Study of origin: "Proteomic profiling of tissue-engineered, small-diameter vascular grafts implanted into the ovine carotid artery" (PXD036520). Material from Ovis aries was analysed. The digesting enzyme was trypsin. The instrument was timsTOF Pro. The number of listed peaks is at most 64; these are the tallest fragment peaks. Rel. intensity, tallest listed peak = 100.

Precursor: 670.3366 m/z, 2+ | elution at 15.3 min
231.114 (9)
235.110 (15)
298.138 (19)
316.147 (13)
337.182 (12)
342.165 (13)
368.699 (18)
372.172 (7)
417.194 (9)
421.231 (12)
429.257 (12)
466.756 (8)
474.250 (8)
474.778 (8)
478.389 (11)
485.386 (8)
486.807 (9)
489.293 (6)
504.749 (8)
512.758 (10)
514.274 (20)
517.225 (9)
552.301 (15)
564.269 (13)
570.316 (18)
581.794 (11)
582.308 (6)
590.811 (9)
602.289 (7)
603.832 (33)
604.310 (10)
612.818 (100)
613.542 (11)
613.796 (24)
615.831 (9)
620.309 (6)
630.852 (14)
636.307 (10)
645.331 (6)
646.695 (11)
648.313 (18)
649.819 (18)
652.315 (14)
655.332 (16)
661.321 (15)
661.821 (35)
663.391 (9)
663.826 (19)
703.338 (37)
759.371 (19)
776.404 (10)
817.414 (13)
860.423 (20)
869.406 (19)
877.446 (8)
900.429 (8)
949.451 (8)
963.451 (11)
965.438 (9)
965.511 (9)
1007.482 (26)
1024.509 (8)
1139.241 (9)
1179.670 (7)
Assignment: DSLFTAESGTRR
Assignment confidence: 0.90
Modified residues: none | Error: +4.4 ppm | Intensity explained: 34% | Bond coverage: 5 of 11 | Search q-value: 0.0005 | Residues whose order the peaks leave open: S2-L3, A6-S8, G9-R12
Annotation:
b3-H2O: 298.138
b3: 316.147
y4: 489.293
y9++: 512.758
b5: 564.269
y11-NH3++: 604.310
y11++: 612.818
precursor-H2O++: 661.321
precursor-NH3++: 661.821
y7-NH3: 759.371
y7: 776.404
y8-NH3: 860.423
y8: 877.446
y9-NH3: 1007.482
y9: 1024.509